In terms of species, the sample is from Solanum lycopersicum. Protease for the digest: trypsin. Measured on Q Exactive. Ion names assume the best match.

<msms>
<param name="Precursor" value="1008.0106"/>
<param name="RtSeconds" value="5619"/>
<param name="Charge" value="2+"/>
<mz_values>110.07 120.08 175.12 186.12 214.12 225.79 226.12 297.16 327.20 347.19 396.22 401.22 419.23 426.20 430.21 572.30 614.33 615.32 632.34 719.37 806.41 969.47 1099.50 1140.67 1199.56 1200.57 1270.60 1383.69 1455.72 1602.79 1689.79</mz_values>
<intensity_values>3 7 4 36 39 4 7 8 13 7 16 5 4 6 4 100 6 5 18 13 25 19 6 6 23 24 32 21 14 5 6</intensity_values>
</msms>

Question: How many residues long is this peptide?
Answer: 18 residues long.

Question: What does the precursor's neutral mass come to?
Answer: 2014.007 Da; that is (m/z − 1.00728) times 2.

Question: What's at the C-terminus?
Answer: Lysine, symbol K.

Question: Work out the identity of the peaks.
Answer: 347.19 [y3] | 572.30 [y5] | 719.37 [y6] | 806.41 [y7] | 969.47 [y8] | 1199.56 [y10] | 1270.60 [y11] | 1383.69 [y12] | 214.12 [b2] | 327.20 [b3] | 632.34 [b6] | 396.22 [b4-H2O] | 614.33 [b6-H2O] | 615.32 [b6-NH3] | 186.12 [a2] | 226.12 [internal PQ] | 297.16 [internal PQA] | 419.23 [internal LSFA] | 426.20 [internal PQAE] | 120.08 [imm F] | 1200.57 [y10 M+1]

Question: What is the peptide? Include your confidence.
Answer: NVLSFAIATEYSFPQAEK
Estimated confidence: firm
Other candidates: none found